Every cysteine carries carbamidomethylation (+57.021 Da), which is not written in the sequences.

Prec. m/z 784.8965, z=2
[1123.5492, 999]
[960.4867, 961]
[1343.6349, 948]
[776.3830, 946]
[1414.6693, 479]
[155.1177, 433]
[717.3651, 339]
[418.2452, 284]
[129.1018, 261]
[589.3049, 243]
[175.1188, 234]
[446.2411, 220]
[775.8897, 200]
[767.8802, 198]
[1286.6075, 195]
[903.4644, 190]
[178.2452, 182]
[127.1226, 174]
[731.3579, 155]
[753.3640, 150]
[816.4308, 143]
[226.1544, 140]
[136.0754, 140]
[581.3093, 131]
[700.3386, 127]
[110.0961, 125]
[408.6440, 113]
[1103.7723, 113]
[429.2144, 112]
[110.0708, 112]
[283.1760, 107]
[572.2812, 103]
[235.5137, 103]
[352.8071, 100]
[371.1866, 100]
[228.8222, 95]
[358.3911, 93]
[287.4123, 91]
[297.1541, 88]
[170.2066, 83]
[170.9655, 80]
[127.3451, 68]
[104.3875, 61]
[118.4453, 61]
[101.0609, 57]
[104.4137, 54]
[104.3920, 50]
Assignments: 1123.5492 is y11 | 960.4867 is y10 | 1343.6349 is y13 | 776.3830 is p-NH3 2+ | 1414.6693 is y14 | 155.1177 is b1 | 717.3651 is y7 | 418.2452 is a4 | 589.3049 is y6 | 175.1188 is y1 | 446.2411 is b4 | 775.8897 is p-H2O 2+ | 1286.6075 is y12 | 903.4644 is y9 | 127.1226 is a1 | 816.4308 is y8 | 226.1544 is b2 | 136.0754 is imm Y | 700.3386 is y7-NH3 | 429.2144 is b4-NH3 | 283.1760 is b3 | 572.2812 is y6-NH3
Sequence: (+26.02)-KAGYYGSVQAGANTR
Confidence: highly likely, 90%
Alternative assignments: none
Monoisotopic mass: 1567.7743 Da
Matched intensity: 74%
Cleavages seen: 10 of 14
Order taken from the database: A10-T14

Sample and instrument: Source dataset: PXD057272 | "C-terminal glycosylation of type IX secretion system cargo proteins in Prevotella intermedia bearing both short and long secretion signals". The specimen is from Prevotella intermedia ATCC 25611 = DSM 20706. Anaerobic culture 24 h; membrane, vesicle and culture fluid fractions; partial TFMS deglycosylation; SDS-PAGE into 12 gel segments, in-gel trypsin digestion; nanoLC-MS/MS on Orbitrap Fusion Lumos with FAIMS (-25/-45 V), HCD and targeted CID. Recorded for this sample: strain: ATCC 25611; medium: brain-heart infusion and tryptic soy broth with hemin, vitamin K and cysteine; time: 24 h growth. Proteolysis: trypsin. MS used: Orbitrap Fusion Lumos.